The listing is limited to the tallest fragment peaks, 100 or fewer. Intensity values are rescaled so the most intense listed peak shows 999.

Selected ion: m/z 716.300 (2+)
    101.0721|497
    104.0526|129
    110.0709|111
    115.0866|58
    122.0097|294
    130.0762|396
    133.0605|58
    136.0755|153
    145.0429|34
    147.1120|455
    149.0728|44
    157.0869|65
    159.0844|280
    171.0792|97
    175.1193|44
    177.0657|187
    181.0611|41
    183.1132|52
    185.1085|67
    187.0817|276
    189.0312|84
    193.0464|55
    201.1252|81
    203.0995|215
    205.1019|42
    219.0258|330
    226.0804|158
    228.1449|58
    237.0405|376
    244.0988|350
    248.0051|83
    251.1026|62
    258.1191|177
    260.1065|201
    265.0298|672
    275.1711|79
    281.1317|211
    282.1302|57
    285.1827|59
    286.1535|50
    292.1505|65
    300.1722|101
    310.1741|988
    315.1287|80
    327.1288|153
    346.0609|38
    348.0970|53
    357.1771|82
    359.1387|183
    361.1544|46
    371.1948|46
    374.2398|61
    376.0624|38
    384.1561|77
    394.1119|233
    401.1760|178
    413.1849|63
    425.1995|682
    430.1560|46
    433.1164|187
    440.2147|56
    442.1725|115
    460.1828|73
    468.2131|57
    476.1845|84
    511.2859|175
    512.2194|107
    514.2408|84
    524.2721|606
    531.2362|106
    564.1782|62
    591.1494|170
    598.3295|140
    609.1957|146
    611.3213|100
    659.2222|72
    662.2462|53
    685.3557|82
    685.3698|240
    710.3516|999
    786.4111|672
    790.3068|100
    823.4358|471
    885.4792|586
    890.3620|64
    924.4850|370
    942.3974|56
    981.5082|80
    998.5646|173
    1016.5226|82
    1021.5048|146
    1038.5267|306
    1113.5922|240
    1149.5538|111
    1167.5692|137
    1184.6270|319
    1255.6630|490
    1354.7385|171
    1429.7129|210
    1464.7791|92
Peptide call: C(mmts)DENTLWVDYK
Estimated probability: 99%
Molecular formula: C62H90N14O21S2 | Monoisotopic mass: 1430.5846 Da | Protein match: Pyruvate kinase (pkm, A0AAD8CWA7) | Residues: 155-165 | Precursor neutral mass: 1430.585 Da | Residues the ladder does not order: C1-D2
Identified fragments:
147.1120  y1+
310.1741  y2+
425.1995  y3+
524.2721  y4+
710.3516  y5+
823.4358  y6+
924.4850  y7+
1038.5267  y8+
1167.5692  y9+
265.0298  b2+
1021.5048  y8-NH3+
1149.5538  y9-H2O+
376.0624  b3-H2O+
591.1494  b5-H2O+
122.0097  a1+
136.0755  imm. Y
Probable co-eluting peptide: ADQDTMQVAADIVTSSHVQK, 3+, precursor 715.35. Ions: y2+ 275.1711, b3+ 315.1287, y3+ 374.2398, b4+ 430.1560, y5+ 598.3295, b6+ 662.2462, y7+ 786.4111, b7+ 790.3068, y8+ 885.4792, y9+ 998.5646, y10+ 1113.5922, y11+ 1184.6270, y12+ 1255.6630, y13+ 1354.7385

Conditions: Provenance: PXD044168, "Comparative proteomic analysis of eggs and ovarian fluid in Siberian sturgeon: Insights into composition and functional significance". Material from Acipenser baerii was analysed. Peptides were generated by digestion with trypsin. Data acquired on Orbitrap Exploris 480.